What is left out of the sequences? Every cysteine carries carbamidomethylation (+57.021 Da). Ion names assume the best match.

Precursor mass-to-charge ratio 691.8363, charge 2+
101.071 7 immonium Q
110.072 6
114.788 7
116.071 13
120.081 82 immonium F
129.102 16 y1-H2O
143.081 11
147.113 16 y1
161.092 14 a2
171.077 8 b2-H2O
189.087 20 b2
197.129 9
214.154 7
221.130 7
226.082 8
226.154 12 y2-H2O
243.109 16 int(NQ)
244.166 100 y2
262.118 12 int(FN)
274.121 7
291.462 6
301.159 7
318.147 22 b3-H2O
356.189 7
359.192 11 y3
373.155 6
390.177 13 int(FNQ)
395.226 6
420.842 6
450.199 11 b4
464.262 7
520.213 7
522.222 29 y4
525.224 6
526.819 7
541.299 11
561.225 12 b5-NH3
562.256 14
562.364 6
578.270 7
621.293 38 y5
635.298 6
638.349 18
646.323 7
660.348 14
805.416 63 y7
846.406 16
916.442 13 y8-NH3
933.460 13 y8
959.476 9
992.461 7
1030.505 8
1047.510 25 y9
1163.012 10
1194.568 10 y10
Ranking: {"STFNQIAVM[Dioxidation]DPK": "probable"}
PTMs: dioxidation on M9 | Calculated monoisotopic mass: 1381.6548 Da | Share of listed intensity explained: 67% | Cleavages seen: 9 of 11 | Source protein: Glycerol-3-phosphate dehydrogenase, mitochondrial (GUT2, P32191) | Observed mass: 1381.658 Da

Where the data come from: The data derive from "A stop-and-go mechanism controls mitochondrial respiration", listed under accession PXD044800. The sample was obtained from Saccharomyces cerevisiae. Experimental condition: material: mitochondria. The sample was digested using trypsin. For these measurements the instrument was Orbitrap Exploris 480.